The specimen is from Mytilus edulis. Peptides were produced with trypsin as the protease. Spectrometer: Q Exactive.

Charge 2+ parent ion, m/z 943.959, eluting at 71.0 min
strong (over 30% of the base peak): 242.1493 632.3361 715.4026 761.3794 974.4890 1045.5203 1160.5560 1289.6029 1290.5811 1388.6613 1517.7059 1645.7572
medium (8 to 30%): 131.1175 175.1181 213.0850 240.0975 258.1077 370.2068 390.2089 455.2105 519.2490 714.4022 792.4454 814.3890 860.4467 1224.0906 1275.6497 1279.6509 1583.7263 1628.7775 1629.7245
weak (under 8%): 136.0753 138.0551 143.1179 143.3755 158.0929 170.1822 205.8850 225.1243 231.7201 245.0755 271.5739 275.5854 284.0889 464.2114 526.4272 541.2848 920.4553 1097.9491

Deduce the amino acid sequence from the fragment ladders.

The uncharged mass of the precursor at m/z 943.959 (2+) is 1885.903 Da.

y fragments, read from the C-terminus, starting with one water and one proton (19.018):
y1 175.1181: +156.1003 = R
y3 390.2089: +215.0908 = a gap, perhaps N + T, or Q + S
y4 519.2490: +129.0401 = E
y5 632.3361: +113.0871 = L/I
y6 761.3794: +129.0433 = E
y7 860.4467: +99.0673 = V
y8 974.4890: +114.0423 = N
y9 1045.5203: +71.0313 = A
y10 1160.5560: +115.0357 = D
y11 1289.6029: +129.0469 = E
y12 1388.6613: +99.0584 = V
y13 1517.7059: +129.0446 = E
y14 1645.7572: +128.0513 = Q
Gap from the last y ion to MH+: 241.15 = a gap, perhaps L/I + Q

b ions read from the N-terminal end; the starting point is a proton (1.007):
b2 242.1493: +241.1420 = a gap, perhaps L/I + Q
b3 370.2068: +128.0575 = Q

Combined: <241.1420>QEVEDANVELE<215.0908>R. These steps give only the mass of each gap. I and L are not distinguished.

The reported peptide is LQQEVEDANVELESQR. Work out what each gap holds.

LQ weighs 241.143, for the gap of 241.1420.
SQ weighs 215.091, for the gap of 215.0908.
Its calculated mass is 1885.902 Da, and the precursor gives 1885.903.

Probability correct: 99%
Peak annotations:
158.0929	y1-NH3+
175.1181	y1+
225.1243	b2-NH3+
240.0975	internal-QE-H2O
242.1493	b2+
245.0755	internal-ED
258.1077	internal-QE
370.2068	b3+
390.2089	y3+
519.2490	y4+
632.3361	y5+
761.3794	y6+
814.3890	y14-H2O++
860.4467	y7+
974.4890	y8+
1045.5203	y9+
1160.5560	y10+
1289.6029	y11+
1388.6613	y12+
1517.7059	y13+
1645.7572	y14+